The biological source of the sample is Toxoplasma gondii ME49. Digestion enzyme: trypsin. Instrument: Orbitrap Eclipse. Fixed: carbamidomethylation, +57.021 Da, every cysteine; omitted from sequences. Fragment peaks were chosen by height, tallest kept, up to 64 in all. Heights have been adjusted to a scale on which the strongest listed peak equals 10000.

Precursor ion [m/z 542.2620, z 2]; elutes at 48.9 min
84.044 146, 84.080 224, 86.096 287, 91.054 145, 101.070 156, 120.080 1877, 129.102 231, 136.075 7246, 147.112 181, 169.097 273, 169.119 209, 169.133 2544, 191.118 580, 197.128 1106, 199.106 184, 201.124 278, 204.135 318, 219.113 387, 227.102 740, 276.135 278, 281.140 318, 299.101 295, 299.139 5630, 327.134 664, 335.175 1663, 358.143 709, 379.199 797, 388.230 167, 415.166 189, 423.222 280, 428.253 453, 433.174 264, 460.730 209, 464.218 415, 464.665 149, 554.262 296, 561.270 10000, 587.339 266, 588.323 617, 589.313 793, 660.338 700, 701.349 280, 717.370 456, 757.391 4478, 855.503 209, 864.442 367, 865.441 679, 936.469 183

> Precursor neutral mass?
1082.509 Da, i.e. (m/z − 1.00728) × 2.

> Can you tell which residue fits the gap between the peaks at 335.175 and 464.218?
The peaks are 129.043 apart, matching glutamate (E) with residue mass 129.043.

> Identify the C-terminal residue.
The residue is lysine (K).

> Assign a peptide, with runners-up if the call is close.
YYPVPEMGK - confident, 99%

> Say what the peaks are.
84.044	imm E-H2O
84.080	imm K-NH3
129.102	y1-H2O
136.075	imm Y
147.112	y1
169.133	int. PV-CO
197.128	int. PV
199.106	int. PE-CO
204.135	y2
227.102	int. PE
281.140	y5++
299.139	a2
327.134	b2
335.175	y3
358.143	int. PEM
379.199	y7++
415.166	int. PEMG
423.222	int. PVPE
460.730	y8++
464.218	y4
554.262	int. PVPEM
561.270	y5
660.338	y6
757.391	y7

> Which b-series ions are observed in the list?
b2.

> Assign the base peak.
The signal at m/z 561.270 is annotated y5: the last 5 residues (PEMGK), charge 1+.